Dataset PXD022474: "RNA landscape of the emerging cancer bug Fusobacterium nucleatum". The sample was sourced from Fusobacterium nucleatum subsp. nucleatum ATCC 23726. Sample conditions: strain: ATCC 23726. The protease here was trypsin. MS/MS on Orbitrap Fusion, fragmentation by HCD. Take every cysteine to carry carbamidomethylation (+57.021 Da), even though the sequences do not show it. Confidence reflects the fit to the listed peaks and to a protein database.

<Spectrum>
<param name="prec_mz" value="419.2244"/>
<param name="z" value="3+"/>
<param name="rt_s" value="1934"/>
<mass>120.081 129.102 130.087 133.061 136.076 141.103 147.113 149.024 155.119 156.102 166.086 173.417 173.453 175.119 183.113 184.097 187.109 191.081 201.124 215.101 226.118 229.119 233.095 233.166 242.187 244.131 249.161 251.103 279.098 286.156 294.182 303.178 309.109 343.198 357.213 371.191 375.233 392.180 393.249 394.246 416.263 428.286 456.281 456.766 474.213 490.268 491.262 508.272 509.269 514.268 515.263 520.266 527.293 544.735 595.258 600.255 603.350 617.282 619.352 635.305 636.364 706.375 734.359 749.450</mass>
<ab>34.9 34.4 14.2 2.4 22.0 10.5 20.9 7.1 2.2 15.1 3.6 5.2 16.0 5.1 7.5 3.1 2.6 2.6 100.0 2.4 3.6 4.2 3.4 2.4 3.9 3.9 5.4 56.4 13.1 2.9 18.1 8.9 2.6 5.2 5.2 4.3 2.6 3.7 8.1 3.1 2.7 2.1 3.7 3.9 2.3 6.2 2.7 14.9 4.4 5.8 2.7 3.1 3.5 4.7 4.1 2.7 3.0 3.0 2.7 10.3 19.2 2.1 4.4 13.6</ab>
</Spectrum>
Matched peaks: 147.113 = y1 +K | 294.182 = y2 +F | 393.249 = y3 +V | 508.272 = y4 +D | 636.364 = y5 +K | 749.450 = y6 +L | 375.233 = y6++ | 456.766 = y7++ +Y | 514.268 = y8++ +D | 229.119 = b2 +DI | 129.102 = y1-H2O | 130.087 = y1-NH3 | 490.268 = y4-H2O | 619.352 = y5-NH3 | 201.124 = a2 | 187.109 = int DV-CO | 215.101 = int DV | 242.187 = int LK | 244.131 = int KD | 251.103 = int DY-CO | 279.098 = int DY | 343.198 = int KDV | 357.213 = int LKD | 392.180 = int IDY | 456.281 = int LKDV | 120.081 = imm F | 136.076 = imm Y
Proposed sequence: DIDYLKDVFK
Reliability: 99%
Lower-ranked matches: none found
PTMs: none; Precursor mass error: +1.4 ppm; Share of listed intensity explained: 71%; Bond coverage: 8 of 9; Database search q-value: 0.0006; Source protein: Serine/threonine protein kinase (HMPREF0397_2114, D5RFX9); Species: Fusobacterium nucleatum; Measured neutral mass: 1254.651 Da; Residues whose order the peaks leave open: D1-I2